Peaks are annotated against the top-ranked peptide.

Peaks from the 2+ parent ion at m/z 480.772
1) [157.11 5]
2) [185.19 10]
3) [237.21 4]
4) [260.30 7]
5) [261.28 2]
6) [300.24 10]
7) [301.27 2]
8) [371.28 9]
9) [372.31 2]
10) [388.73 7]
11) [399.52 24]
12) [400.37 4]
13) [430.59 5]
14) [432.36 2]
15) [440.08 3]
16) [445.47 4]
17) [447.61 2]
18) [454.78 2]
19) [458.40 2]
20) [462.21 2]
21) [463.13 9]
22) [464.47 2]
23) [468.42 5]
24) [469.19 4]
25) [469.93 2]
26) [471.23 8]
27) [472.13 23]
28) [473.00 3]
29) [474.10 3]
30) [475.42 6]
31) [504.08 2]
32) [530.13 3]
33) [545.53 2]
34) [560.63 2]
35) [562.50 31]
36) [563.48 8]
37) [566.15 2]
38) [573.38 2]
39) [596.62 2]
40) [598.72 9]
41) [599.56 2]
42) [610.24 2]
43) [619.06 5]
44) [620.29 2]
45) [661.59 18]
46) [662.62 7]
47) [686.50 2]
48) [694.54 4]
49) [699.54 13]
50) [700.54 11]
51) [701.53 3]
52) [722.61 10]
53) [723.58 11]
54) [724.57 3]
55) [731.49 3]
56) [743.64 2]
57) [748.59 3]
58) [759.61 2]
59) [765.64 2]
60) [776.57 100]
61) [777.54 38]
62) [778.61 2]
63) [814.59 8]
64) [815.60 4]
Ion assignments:
  185.19 b2
  300.24 b3
  371.28 y3-NH3 or a4
  399.52 b4
  400.37 b4 M+1
  468.42 b5-H2O
  472.13 prec-H2O^2+
  475.42 y4
  562.50 y5
  563.48 y5 M+1
  661.59 y6
  662.62 y6 M+1
  686.50 b7
  759.61 y7-NH3
  776.57 y7
  777.54 y7 M+1
  814.59 b8
  815.60 b8 M+1
Peptide call: ALDVSSLQK, high, 99%
Modifications: none | Theoretical neutral mass: 959.5288 Da

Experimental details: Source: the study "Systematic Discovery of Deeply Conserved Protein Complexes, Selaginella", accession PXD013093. Species of origin: Selaginella moellendorffii. Recorded for this sample: run type: fraction series; material: green tissue; extract: native protein extract, size exclusion chromatography; fraction: SEC fraction 26. enzyme=trypsin. Recorded on Orbitrap Fusion Lumos. Fragments were measured at unit resolution, so match them within 0.5 m/z.